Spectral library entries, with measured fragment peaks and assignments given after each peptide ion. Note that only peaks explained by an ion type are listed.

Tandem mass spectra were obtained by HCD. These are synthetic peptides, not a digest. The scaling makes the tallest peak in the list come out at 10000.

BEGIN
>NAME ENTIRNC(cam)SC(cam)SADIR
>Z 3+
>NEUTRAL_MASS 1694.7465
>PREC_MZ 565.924
peak & mass/charge & I(rel) & Annotation \\
1 & 288.203 & 10000 & y2 \\
2 & 561.299 & 2217 & y5 \\
3 & 175.119 & 2194 & y1 \\
4 & 721.331 & 1528 & y6 \\
5 & 133.043 & 1461 & immonium C(cam) \\
6 & 226.082 & 1033 & b2-H2O \\
7 & 710.362 & 831 & b6-H2O \\
8 & 327.130 & 698 & b3-H2O \\
9 & 474.269 & 654 & y4 \\
10 & 808.364 & 654 & y7 \\
11 & 727.346 & 652 & y12²⁺ iso1 \\
12 & 271.177 & 587 & y2-NH3 \\
13 & 676.317 & 585 & y11²⁺ \\
14 & 596.322 & 573 & b5-H2O \\
15 & 619.773 & 551 & y10²⁺ \\
16 & 726.840 & 526 & y12²⁺ \\
17 & 870.389 & 454 & b7-H2O \\
18 & 102.054 & 417 & a1 \\
19 & 1064.425 & 362 & y9-H2O \\
20 & 244.093 & 337 & b2 \\
21 & 216.097 & 322 & a2 \\
22 & 158.092 & 321 & y1-NH3 \\
23 & 274.105 & 308 & int SAD \\
24 & 611.261 & 302 & y10-NH3²⁺ \\
END
Confidence: 0.99

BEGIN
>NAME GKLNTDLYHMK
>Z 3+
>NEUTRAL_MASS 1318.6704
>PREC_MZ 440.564
peak & mass/charge & I(rel) & Annotation \\
1 & 129.102 & 10000 & y1-H2O \\
2 & 578.275 & 6484 & y4 \\
3 & 136.076 & 4919 & immonium Y \\
4 & 567.784 & 4466 & y9²⁺ \\
5 & 629.326 & 4404 & b6 \\
6 & 415.212 & 3567 & y3 \\
7 & 691.360 & 3437 & y5 \\
8 & 186.124 & 3397 & b2 \\
9 & 346.183 & 3250 & y5²⁺ \\
10 & 434.890 & 3072 & p-NH3³⁺ \\
11 & 434.561 & 2679 & p-H2O³⁺ \\
12 & 147.113 & 2496 & y1 \\
13 & 511.243 & 2129 & y8²⁺ \\
14 & 806.386 & 2059 & y6 \\
15 & 278.153 & 1983 & y2 \\
16 & 907.435 & 1960 & y7 \\
17 & 130.086 & 1668 & y1-NH3 \\
18 & 559.272 & 1580 & y9-NH3²⁺ \\
19 & 558.779 & 1378 & y9-H2O²⁺ \\
20 & 228.134 & 1340 & int LN \\
21 & 110.071 & 1121 & immonium H \\
22 & 301.129 & 1108 & int YH \\
23 & 315.166 & 1047 & b6²⁺ \\
24 & 421.557 & 1037 & y10³⁺ \\
25 & 454.220 & 932 & y7²⁺ \\
26 & 502.237 & 924 & y8-H2O²⁺ \\
27 & 742.410 & 905 & b7 \\
28 & 496.287 & 888 & b5-H2O \\
29 & 289.641 & 885 & y4²⁺ \\
30 & 299.208 & 843 & b3 \\
31 & 502.732 & 800 & y8-NH3²⁺ \\
32 & 413.252 & 794 & b4 \\
33 & 414.213 & 762 & int LYH \\
34 & 432.171 & 748 & int YHM \\
35 & 521.770 & 741 & b9²⁺ \\
36 & 269.107 & 735 & int HM \\
37 & 281.197 & 733 & b3-H2O \\
38 & 445.215 & 686 & y7-H2O²⁺ \\
39 & 396.225 & 680 & b4-NH3 \\
40 & 514.299 & 667 & b5 \\
41 & 169.097 & 656 & b2-NH3 \\
42 & 444.208 & 650 & int LNTD \\
END
Confidence: 0.99

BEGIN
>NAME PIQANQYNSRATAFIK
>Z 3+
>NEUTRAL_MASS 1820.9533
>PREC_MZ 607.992
peak & mass/charge & I(rel) & Annotation \\
1 & 806.416 & 10000 & y14²⁺ \\
2 & 183.149 & 8682 & a2 \\
3 & 742.387 & 4756 & y13²⁺ \\
4 & 797.907 & 3315 & y14-NH3²⁺ \\
5 & 211.144 & 2944 & b2 \\
6 & 862.958 & 2379 & y15²⁺ \\
7 & 706.868 & 1844 & y12²⁺ \\
8 & 339.203 & 1808 & b3 \\
9 & 147.113 & 1792 & y1 \\
10 & 797.413 & 1005 & y14-H2O²⁺ \\
11 & 129.102 & 1002 & y1-H2O \\
12 & 260.197 & 960 & y2 \\
13 & 602.318 & 902 & p-NH3³⁺ \\
14 & 130.086 & 842 & y1-NH3 \\
15 & 120.081 & 754 & immonium F \\
16 & 708.356 & 753 & b13²⁺ \\
17 & 781.890 & 561 & b14²⁺ \\
18 & 649.846 & 520 & y11²⁺ \\
19 & 699.849 & 447 & b13-NH3²⁺ \\
20 & 699.351 & 410 & b13-H2O²⁺ \\
21 & 407.266 & 407 & y3 \\
22 & 410.241 & 399 & b4 \\
23 & 733.870 & 359 & y13-NH3²⁺ \\
24 & 242.150 & 301 & int IQ \\
25 & 200.103 & 250 & int QA \\
26 & 504.290 & 245 & y9²⁺ \\
27 & 314.145 & 244 & int QAN \\
28 & 773.378 & 241 & b14-NH3²⁺ \\
29 & 672.837 & 239 & b12²⁺ \\
30 & 478.304 & 210 & y4 \\
31 & 575.643 & 207 & y15³⁺ \\
32 & 1170.620 & 191 & y10 \\
33 & 538.280 & 187 & y14³⁺ iso1 \\
34 & 1007.572 & 181 & y9 \\
35 & 537.944 & 169 & y14³⁺ \\
36 & 641.336 & 160 & y11-NH3²⁺ \\
37 & 698.355 & 160 & y12-NH3²⁺ \\
38 & 652.337 & 147 & b6 \\
END
Confidence: 0.99

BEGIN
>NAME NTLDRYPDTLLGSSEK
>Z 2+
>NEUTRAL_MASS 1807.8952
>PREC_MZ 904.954
peak & mass/charge & I(rel) & Annotation \\
1 & 896.446 & 10000 & p-NH3²⁺ \\
2 & 507.241 & 6037 & y5 \\
3 & 895.950 & 5562 & p-H2O²⁺ \\
4 & 975.454 & 4460 & b8 \\
5 & 1302.671 & 3174 & b11 \\
6 & 683.356 & 3160 & y12²⁺ \\
7 & 834.454 & 2882 & y8 \\
8 & 363.187 & 2836 & y3 \\
9 & 620.324 & 2761 & y6 \\
10 & 1189.591 & 2747 & b10 \\
11 & 129.102 & 2701 & y1-H2O \\
12 & 147.113 & 2568 & y1 \\
13 & 1046.532 & 2151 & y10 \\
14 & 450.219 & 1642 & y4 \\
15 & 1076.493 & 1565 & b9 \\
16 & 1662.792 & 1500 & b15 \\
17 & 763.378 & 1441 & b6 \\
18 & 276.154 & 1434 & y2 \\
19 & 1359.688 & 1429 & b12 \\
20 & 600.308 & 1265 & b5 \\
21 & 258.144 & 1253 & y2-H2O \\
22 & 538.754 & 1152 & b9²⁺ \\
23 & 130.086 & 1120 & y1-NH3 \\
24 & 216.098 & 1051 & b2 \\
25 & 1209.611 & 989 & y11 \\
26 & 680.347 & 895 & b12²⁺ \\
27 & 1161.582 & 880 & a10 \\
28 & 733.408 & 862 & y7 \\
29 & 586.294 & 808 & b10-H2O²⁺ \\
30 & 1447.712 & 774 & b13 iso1 \\
31 & 1533.754 & 755 & b14 \\
32 & 1446.716 & 748 & b13 \\
33 & 529.754 & 687 & b9-H2O²⁺ \\
34 & 797.407 & 656 & y14²⁺ \\
35 & 595.297 & 627 & b10²⁺ \\
36 & 311.170 & 558 & b3-H2O \\
37 & 1480.717 & 532 & y13 \\
38 & 847.933 & 518 & y15²⁺ \\
39 & 1365.699 & 469 & y12 \\
40 & 444.210 & 441 & b4 \\
41 & 1515.728 & 417 & b14-H2O \\
42 & 1463.714 & 412 & y13-NH3 \\
43 & 746.344 & 379 & b6-NH3 \\
END
Confidence: 0.99

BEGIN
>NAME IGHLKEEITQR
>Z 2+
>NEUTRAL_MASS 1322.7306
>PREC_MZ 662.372
peak & mass/charge & I(rel) & Annotation \\
1 & 577.319 & 10000 & y9²⁺ \\
2 & 903.494 & 4676 & y7 \\
3 & 775.392 & 4391 & y6 \\
4 & 308.172 & 4106 & b3 \\
5 & 421.253 & 3827 & b4 \\
6 & 605.833 & 3161 & y10²⁺ \\
7 & 1016.583 & 2828 & y8 \\
8 & 549.353 & 1750 & b5 \\
9 & 646.353 & 1618 & y5 \\
10 & 807.436 & 1292 & b7 \\
11 & 393.261 & 1228 & a4 \\
12 & 404.225 & 1092 & y3 \\
13 & 678.395 & 1027 & b6 \\
14 & 175.118 & 955 & y1 \\
15 & 517.310 & 903 & y4 \\
16 & 920.525 & 702 & b8 \\
17 & 1149.632 & 586 & b10 \\
18 & 303.178 & 561 & y2 \\
19 & 251.149 & 398 & int HL \\
END
Confidence: 0.99